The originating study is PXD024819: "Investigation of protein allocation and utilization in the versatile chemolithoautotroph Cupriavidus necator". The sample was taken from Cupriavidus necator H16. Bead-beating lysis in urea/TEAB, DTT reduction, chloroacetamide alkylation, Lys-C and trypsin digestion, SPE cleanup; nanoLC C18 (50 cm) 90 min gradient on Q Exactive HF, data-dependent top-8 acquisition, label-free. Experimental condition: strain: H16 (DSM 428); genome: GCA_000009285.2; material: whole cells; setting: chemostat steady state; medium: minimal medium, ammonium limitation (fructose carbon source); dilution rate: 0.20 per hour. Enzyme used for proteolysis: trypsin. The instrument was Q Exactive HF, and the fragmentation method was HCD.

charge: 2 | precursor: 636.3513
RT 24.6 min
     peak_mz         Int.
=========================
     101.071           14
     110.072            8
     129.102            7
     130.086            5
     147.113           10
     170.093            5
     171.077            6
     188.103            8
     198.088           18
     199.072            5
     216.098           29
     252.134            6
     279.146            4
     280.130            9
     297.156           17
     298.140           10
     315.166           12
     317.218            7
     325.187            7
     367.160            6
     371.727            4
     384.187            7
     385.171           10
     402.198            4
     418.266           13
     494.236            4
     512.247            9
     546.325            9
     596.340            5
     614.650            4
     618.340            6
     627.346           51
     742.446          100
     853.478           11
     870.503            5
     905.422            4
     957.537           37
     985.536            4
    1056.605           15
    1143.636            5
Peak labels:
  101.07 a1
  129.10 y1-18
  130.09 y1-17
  147.11 y1
  188.10 a2
  198.09 b2-18
  199.07 b2-17
  216.10 b2
  297.16 b3-18
  298.14 b3-17
  315.17 b3
  317.22 y3
  325.19 internal QPV
  371.73 y7^2
  384.19 b4-18
  385.17 b4-17
  402.20 b4
  418.27 y4
  512.25 b5-18
  546.33 y5
  596.34 internal PVQTGL
  627.35 prec-18^2
  742.45 y7
  853.48 y8-17
  870.50 y8
  957.54 y9
  1056.61 y10
  1143.64 y11
Matches:
1) QSVSQPVQTGLK (0.99)
PTMs: none | Molecular formula: C54H94N16O19 | Share of listed intensity explained: 87% | Backbone bonds with an ion: 9 of 11 | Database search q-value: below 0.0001 | Protein match: ATP synthase subunit alpha (atpA, Q0K5M5) | Species: Cupriavidus necator | Precursor neutral mass: 1270.688 Da | Order not shown by the fragments: P6-V7, G10-L11